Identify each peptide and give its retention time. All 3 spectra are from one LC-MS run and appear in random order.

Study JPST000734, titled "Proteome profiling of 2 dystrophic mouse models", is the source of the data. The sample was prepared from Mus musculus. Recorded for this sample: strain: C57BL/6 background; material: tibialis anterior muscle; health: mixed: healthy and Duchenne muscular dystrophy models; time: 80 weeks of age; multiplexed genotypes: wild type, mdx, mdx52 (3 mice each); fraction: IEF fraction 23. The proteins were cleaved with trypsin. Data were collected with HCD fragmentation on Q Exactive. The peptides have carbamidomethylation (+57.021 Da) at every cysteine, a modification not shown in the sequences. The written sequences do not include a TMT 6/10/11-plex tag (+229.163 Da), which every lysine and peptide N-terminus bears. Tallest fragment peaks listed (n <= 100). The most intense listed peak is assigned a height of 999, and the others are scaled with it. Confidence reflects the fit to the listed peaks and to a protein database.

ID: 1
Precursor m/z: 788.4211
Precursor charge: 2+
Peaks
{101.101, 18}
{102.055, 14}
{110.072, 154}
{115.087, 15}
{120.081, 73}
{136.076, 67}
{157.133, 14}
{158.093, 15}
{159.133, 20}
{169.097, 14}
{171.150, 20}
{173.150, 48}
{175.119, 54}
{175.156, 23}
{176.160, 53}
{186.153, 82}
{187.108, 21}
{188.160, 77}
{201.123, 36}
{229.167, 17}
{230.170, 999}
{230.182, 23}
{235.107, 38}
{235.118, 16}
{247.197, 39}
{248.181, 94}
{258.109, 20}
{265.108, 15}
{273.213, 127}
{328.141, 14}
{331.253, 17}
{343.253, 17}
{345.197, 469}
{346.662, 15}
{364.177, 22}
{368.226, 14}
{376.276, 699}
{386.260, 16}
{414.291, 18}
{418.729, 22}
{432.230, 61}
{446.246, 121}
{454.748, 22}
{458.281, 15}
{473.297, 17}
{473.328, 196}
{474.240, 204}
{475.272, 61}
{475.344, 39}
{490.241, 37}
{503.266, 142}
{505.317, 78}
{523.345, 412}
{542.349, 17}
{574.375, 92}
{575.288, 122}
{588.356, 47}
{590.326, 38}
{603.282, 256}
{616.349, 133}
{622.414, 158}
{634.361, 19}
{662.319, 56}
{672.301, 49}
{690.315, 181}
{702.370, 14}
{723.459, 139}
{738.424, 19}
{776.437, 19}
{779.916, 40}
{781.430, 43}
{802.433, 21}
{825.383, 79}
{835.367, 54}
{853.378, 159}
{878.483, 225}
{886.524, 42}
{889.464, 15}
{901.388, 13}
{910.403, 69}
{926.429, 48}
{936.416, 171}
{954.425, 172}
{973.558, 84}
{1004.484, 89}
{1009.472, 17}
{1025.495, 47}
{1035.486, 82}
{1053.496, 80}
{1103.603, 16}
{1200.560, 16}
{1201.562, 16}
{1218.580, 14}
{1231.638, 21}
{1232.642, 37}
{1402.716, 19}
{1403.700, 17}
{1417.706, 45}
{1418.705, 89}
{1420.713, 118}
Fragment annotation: {"376.276": "y1", "523.345": "y2", "622.414": "y3", "723.459": "y4", "886.524": "y5", "973.558": "y6", "1231.638": "y8", "345.197": "b1", "474.240": "b2", "603.282": "b3", "690.315": "b4", "853.378": "b5", "954.425": "b6", "1053.496": "b7", "1200.560": "b8", "672.301": "b4-H2O", "835.367": "b5-H2O", "936.416": "b6-H2O", "1035.486": "b7-H2O", "446.246": "a2", "575.288": "a3", "662.319": "a4", "825.383": "a5", "926.429": "a6", "1025.495": "a7", "201.123": "internal TV", "102.055": "imm E", "120.081": "imm F", "136.076": "imm Y", "230.170": "cleaved tag", "1201.562": "b8 isotope"}
Plausible peptides:
1. DEESYTVFK 99%
Eluted at 42.3 min

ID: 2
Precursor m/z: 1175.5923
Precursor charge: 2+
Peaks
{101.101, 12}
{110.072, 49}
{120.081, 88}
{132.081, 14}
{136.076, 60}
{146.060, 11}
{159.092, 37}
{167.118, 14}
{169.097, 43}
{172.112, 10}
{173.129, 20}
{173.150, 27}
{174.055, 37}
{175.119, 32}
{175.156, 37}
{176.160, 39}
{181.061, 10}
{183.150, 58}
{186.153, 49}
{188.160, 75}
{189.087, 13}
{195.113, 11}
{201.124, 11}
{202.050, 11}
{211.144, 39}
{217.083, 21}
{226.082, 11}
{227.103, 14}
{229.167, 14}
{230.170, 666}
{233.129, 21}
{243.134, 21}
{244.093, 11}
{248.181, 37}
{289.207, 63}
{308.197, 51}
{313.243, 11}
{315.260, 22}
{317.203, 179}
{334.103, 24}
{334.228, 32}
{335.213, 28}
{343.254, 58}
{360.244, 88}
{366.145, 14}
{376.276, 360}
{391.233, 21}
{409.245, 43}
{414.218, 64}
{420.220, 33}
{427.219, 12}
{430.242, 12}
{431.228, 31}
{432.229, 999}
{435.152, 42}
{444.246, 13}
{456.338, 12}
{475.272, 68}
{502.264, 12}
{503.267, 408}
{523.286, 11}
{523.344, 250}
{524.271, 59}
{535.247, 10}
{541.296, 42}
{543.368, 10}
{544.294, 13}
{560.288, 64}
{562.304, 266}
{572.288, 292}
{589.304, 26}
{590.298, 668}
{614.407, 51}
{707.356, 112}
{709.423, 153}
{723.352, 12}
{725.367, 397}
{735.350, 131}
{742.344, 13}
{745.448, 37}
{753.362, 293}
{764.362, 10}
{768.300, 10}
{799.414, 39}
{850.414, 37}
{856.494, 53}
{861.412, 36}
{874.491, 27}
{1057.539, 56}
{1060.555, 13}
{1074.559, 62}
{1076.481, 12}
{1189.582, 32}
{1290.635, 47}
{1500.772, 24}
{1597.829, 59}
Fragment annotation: {"376.276": "y1", "523.344": "y2", "709.423": "y3", "856.494": "y4", "1074.559": "y5", "1189.582": "y6", "1290.635": "y7", "1500.772": "y9", "1597.829": "y10", "799.414": "y10++", "317.203": "b1", "432.229": "b2", "503.267": "b3", "590.298": "b4", "753.362": "b5", "850.414": "b6", "1060.555": "b8", "1057.539": "y5-NH3", "414.218": "b2-H2O", "572.288": "b4-H2O", "735.350": "b5-H2O", "289.207": "a1", "475.272": "a3", "562.304": "a4", "725.367": "a5", "167.118": "internal PP-CO", "183.150": "internal PI-CO", "189.087": "internal TD-CO", "195.113": "internal PP", "211.144": "internal PI", "217.083": "internal TD", "308.197": "internal PPI", "334.103": "internal DW(diox)", "366.145": "internal W(diox)F", "409.245": "internal PPIT", "427.219": "internal PITD", "435.152": "internal TDW(diox)", "524.271": "internal PPITD", "742.344": "internal PPITDW(diox)", "120.081": "imm F", "136.076": "imm Y", "159.092": "imm W", "230.170": "cleaved tag"}
Plausible peptides:
1. SDASYPPITDW(diox)FWFK 90%
Eluted at 60.3 min

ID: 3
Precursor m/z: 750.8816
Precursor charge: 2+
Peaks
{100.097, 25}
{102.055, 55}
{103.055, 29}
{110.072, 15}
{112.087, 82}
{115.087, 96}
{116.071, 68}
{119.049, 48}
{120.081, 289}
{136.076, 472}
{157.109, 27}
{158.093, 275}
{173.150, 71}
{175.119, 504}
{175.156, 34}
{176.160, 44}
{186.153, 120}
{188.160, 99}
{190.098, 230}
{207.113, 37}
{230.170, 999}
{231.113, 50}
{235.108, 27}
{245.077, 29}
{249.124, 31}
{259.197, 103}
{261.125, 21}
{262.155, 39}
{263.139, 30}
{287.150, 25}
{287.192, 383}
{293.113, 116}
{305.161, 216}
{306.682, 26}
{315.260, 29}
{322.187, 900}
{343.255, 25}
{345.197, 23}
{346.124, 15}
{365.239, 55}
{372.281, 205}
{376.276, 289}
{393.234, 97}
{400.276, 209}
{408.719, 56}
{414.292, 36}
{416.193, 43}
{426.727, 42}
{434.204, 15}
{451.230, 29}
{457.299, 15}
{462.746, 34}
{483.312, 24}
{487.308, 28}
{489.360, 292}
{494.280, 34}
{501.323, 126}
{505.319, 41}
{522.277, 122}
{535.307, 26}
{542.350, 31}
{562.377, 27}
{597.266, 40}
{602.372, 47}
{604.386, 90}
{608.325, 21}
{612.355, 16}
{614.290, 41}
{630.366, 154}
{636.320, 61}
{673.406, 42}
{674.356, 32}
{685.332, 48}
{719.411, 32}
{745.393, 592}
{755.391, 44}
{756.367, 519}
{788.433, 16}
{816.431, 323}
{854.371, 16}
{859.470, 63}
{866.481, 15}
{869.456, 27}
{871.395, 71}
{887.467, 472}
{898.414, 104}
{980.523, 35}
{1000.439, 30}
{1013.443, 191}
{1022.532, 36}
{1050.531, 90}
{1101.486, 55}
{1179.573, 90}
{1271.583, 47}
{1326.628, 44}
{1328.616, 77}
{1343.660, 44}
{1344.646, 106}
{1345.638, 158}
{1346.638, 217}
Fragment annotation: {"175.119": "y1", "322.187": "y2", "451.230": "y3", "614.290": "y4", "685.332": "y5", "756.367": "y6", "871.395": "y7", "1000.439": "y8", "1101.486": "y9", "287.192": "b1", "400.276": "b2", "501.323": "b3", "630.366": "b4", "745.393": "b5", "816.431": "b6", "887.467": "b7", "1050.531": "b8", "1179.573": "b9", "157.109": "y1-H2O", "158.093": "y1-NH3", "305.161": "y2-NH3", "434.204": "y3-NH3", "597.266": "y4-NH3", "854.371": "y7-NH3", "483.312": "b3-H2O", "612.355": "b4-H2O", "869.456": "b7-H2O", "259.197": "a1", "372.281": "a2", "602.372": "a4", "788.433": "a6", "859.470": "a7", "1022.532": "a8", "207.113": "internal AY-CO", "235.108": "internal AY", "245.077": "internal ED", "293.113": "internal YE", "346.124": "internal TED", "102.055": "imm E", "112.087": "imm R-NH3", "120.081": "imm F", "136.076": "imm Y", "230.170": "cleaved tag"}
Plausible peptides:
1. GLTEDAAYEFR 99%
Eluted at 42.4 min